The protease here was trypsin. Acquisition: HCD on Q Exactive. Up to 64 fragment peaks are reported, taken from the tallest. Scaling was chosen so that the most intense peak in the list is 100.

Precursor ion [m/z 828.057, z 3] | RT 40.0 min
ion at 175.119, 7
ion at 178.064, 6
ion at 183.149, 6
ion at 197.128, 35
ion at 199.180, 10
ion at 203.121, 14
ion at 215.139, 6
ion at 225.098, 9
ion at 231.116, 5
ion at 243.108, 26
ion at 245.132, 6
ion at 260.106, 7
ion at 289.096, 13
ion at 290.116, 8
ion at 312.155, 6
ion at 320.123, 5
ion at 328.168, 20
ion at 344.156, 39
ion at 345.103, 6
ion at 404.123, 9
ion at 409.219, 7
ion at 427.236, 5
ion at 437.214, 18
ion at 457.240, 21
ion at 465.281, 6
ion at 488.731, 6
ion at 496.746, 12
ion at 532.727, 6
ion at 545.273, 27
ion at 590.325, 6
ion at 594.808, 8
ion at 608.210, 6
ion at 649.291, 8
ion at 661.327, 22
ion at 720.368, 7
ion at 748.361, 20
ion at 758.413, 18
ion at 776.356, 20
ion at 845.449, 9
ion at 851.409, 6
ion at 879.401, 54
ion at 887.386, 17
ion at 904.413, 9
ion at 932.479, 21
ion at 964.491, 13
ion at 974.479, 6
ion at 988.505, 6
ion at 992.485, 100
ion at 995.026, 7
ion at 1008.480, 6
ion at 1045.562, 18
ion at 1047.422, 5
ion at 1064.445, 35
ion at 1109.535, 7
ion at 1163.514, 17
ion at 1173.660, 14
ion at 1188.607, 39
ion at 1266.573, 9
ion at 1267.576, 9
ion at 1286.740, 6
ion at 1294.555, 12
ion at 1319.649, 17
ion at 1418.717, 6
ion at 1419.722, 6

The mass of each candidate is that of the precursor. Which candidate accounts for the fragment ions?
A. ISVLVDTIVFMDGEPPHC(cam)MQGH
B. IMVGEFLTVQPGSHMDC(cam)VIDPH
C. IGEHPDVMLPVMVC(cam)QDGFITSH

IGEHPDVMLPVMVC(cam)QDGFITSH, option C.

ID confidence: 0.99
Assignments:
197.128: int PV
203.121: int VM-CO
215.139: int IT
225.098: y2-H2O
231.116: int VM
243.108: y2
245.132: int ML
260.106: int VC(cam)
289.096: int C(cam)Q
312.155: int PDV
320.123: int DGF
328.168: int PVM
344.156: y3
404.123: int C(cam)QD
409.219: a4
427.236: int PVMV
437.214: b4
457.240: y4
496.746: b9^2
532.727: y9^2
545.273: b10^2
594.808: b11^2
649.291: b6
661.327: y6
720.368: a7
748.361: b7
776.356: y7
851.409: a8
879.401: b8
887.386: y8-NH3
904.413: y8
964.491: a9
974.479: b9-H2O
992.485: b9
1047.422: y9-NH3
1064.445: y9
1163.514: y10
1188.607: b11
1294.555: y11
1319.649: b12
1418.717: b13
1419.722: b13 M+1